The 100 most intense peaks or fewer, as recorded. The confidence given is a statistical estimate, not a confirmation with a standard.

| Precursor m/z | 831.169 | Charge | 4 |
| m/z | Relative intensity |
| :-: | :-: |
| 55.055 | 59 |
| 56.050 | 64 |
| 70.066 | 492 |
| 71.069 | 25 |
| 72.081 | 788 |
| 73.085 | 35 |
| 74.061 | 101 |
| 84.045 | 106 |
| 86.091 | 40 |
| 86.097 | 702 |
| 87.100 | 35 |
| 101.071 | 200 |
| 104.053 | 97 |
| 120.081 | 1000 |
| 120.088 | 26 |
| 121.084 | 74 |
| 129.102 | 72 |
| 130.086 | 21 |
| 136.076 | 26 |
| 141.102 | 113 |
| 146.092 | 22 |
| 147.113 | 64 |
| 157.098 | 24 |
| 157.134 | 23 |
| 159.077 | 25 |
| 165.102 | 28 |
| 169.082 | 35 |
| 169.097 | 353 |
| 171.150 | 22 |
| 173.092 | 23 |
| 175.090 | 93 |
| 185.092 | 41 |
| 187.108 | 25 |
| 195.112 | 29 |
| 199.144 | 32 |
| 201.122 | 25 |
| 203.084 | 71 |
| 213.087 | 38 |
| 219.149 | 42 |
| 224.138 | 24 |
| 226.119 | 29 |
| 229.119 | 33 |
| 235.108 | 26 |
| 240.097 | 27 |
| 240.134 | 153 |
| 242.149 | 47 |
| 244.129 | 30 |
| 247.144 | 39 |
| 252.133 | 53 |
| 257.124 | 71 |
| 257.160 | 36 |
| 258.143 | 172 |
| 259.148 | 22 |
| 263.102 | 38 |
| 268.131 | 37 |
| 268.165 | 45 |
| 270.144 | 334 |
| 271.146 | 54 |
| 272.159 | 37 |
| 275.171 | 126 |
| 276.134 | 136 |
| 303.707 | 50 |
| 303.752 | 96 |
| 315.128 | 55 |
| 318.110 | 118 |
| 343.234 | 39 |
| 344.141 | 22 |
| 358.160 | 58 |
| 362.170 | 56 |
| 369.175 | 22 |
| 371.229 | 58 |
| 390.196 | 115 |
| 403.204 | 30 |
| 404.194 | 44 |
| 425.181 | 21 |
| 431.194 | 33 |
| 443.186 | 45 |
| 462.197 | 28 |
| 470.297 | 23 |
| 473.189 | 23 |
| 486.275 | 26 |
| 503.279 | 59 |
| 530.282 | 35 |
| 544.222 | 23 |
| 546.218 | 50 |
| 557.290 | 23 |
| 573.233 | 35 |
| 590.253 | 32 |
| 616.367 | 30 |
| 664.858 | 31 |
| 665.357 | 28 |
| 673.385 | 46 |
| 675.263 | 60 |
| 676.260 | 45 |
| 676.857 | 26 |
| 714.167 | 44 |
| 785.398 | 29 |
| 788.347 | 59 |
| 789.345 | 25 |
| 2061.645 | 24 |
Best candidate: MADLDEIFQQADFVVSALPATPSTTGLIDQK
Probability correct: 90%
Other candidates: none close
Formula: C147H233N35O50S | Bond coverage: 14 of 30 | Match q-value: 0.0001 | Precursor neutral mass: 3320.647 Da | Order taken from the database: M1-A2, F8-L18, P19-T21, P22-T25
Interpreted peaks: 70.066 = imm P | 71.069 = imm P M+1 | 72.081 = imm V | 73.085 = imm V M+1 | 74.061 = y(1)(2+) | 84.045 = imm E-18 | 86.097 = imm L/I | 87.100 = imm L/I M+1 | 101.071 = imm Q | 104.053 = imm M | 120.081 = imm F | 121.084 = imm F M+1 | 129.102 = y(1)-18 | 130.086 = y(1)-17 | 141.102 = internal PA-28 | 147.113 = y(1) | 157.098 = internal PS-28 | 159.077 = internal SA | 169.097 = internal PA | 171.150 = internal VV-28 | 173.092 = internal AT | 175.090 = a(2) | 185.092 = internal PS | 187.108 = internal VS | 199.144 = internal VV | 201.122 = internal DL-28 | 203.084 = b(2) | 219.149 = internal FV-28 | 229.119 = internal DL | 235.108 = internal DF-28 | 247.144 = internal FV | 252.133 = internal PAT-18 | 257.124 = internal QQ | 257.160 = y(2)-18 | 258.143 = y(2)-17 | 259.148 = y(2)-17 M+1 | 263.102 = internal DF | 270.144 = internal PAT | 271.146 = internal PAT M+1 | 272.159 = internal SAL | 275.171 = y(2) | 276.134 = internal FQ | 315.128 = internal QAD | 318.110 = b(3) | 344.141 = internal DLD | 358.160 = internal LDE | 362.170 = internal DFV | 371.229 = internal VSAL | 390.196 = y(3) | 404.194 = internal FQQ | 431.194 = b(4) | 443.186 = internal QQAD | 462.197 = internal QADF | 473.189 = internal DLDE | 503.279 = y(4) | 530.282 = y(10)(2+) | 546.218 = b(5) | 557.290 = internal PSTTGL | 616.367 = y(5) | 664.858 = y(13)(2+) | 665.357 = y(13)(2+) M+1 | 673.385 = y(6) | 675.263 = b(6) | 788.347 = b(7) | 789.345 = b(7) M+1

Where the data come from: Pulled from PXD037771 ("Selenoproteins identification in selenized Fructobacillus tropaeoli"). organism=Fructobacillus tropaeoli. Cell-free extract separated by SEC (Superdex 200) with ICP-MS detection of Se; main peak collected, reduced (DTT), alkylated (iodoacetamide), trypsin digested on filter; nanoLC C18 90 min gradient, Q Exactive HF MS/MS. Conditions of this sample: strain: CRL 2034; material: cell-free extract; medium: MRSf; time: 24 h growth; extract: size-exclusion chromatography selenium peak fraction, trypsin digest. The digest was prepared with trypsin. Instrument and fragmentation method: Q Exactive HF, HCD.